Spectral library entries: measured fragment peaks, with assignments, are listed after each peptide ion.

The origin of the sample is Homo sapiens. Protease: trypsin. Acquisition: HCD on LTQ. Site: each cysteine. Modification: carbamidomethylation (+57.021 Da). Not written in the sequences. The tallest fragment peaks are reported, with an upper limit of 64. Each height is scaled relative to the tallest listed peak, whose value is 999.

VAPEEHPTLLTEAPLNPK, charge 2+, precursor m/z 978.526
110.071 160 immonium H
129.102 85 y1-18
143.118 48 a2
147.113 150 y1
171.113 94 b2
183.149 85 internal PL-28
199.108 76 internal PT
211.144 79 internal PL
226.155 151 y2-18
227.103 206 internal PE
235.119 82 internal HP
244.165 999 y2
263.150 81
267.109 115 internal EH
296.161 55
312.193 60 internal PTL
313.187 106
325.187 261 internal PLN
341.182 189 y3-17
356.145 367 internal PEE
358.208 308 y3
373.172 76
396.225 55 internal APLN
424.146 92
425.273 57 internal PTLL
445.120 157
445.572 59
465.209 246 internal EHPT
493.204 312 internal PEEH
500.758 54
526.249 90 b5
551.320 119 y5-17
564.237 79
568.345 437 y5
574.786 51
609.803 59
635.314 259 a6
639.383 139 y6
655.368 63 internal PTLLTE
663.308 301 b6
708.393 74
726.404 161
768.424 50 y7
804.390 68
861.406 52 b8
869.475 100 y8
893.474 122 y16^2+
893.976 167 y16^2+ isotope
917.473 86
974.491 103 b9
982.552 63 y9
1050.586 51
1087.580 121 b10
1147.562 74
1188.635 59 b11
1196.694 72 y11
1218.599 171
1289.657 52
1293.741 515 y12
1317.668 133 b12
1388.707 262 b13
1430.795 68 y13
1542.782 74
1712.887 85 b16
Certainty: 0.99

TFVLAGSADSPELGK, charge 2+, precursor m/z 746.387
110.071 108
120.081 132 immonium F
129.102 117 y1-18
136.075 218
147.113 133 y1
171.076 71
173.128 148
175.119 87
177.102 66
182.129 92
183.113 281
185.165 84 internal VL-28
189.087 98
198.087 66
200.139 361
201.123 170
204.134 86 y2
207.113 111
210.123 82
211.107 69
213.087 111
213.159 88 internal VL
217.082 122
221.128 731 a2
227.102 107 internal PE
228.134 149
249.123 999 b2
260.196 59
284.160 60
300.118 127 internal DSP
310.140 59
317.218 99 y3
318.128 72
331.233 78
338.182 64
339.165 103
340.188 65 internal PEL
348.191 387 b3
369.139 85
387.151 106
408.186 95
445.120 296
446.261 108 y4
543.313 367 y5
545.326 63
630.344 209 y6
684.379 70
754.320 146
802.848 333
816.406 86 y8
834.409 81
903.438 87 y9
935.449 166
960.461 319 y10
1031.499 331 y11
1048.534 62
1135.565 121
1144.582 178 y12
1243.663 60
1246.614 86
1263.620 83
1295.554 64
1410.575 69
1411.588 71
Certainty: 0.99

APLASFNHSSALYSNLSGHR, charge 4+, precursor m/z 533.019
110.071 168 immonium H
120.081 64 immonium F
136.076 869 immonium Y
141.102 280 a2
157.134 74 internal LA-28
169.097 297 b2
175.119 222 y1
183.149 282 internal PL-28
185.128 51 internal LA
195.088 43 internal GH
200.140 39
202.082 55 internal SN
211.144 134 internal PL
223.107 48 internal YS-28
228.620 62 y4^2+
251.103 40 internal YS
282.121 43 internal SGH
282.181 131 b3
285.161 43 y5^2+
295.152 51 y2-17
312.177 54 y2
352.172 49 y3-17
353.216 54 b4
369.200 310 y3
370.198 59
427.710 42
438.223 43 y4-18
439.205 104 y4-17
445.120 161
445.187 40
456.231 999 y4
458.228 44 y8-18^2+
462.222 56
471.226 52
497.741 165 b10-18^2+
506.746 285 b10^2+
528.274 40
542.264 71 b11^2+
549.289 70
563.289 102
569.315 301 y5
579.302 89
644.277 42
666.330 88 y6-17
683.358 269 y6
694.327 41
713.301 78
731.312 104
752.384 40 y7-18
753.365 201 y7-17
757.358 42
770.392 390 y7
784.336 76
802.350 130
844.393 74
897.425 57
915.434 235
933.455 175 y8
1012.489 103 b10
1028.519 92 y9-18
1083.523 99 b11
1125.565 88
1196.616 61 b12
1291.643 45 y12
Certainty: 0.99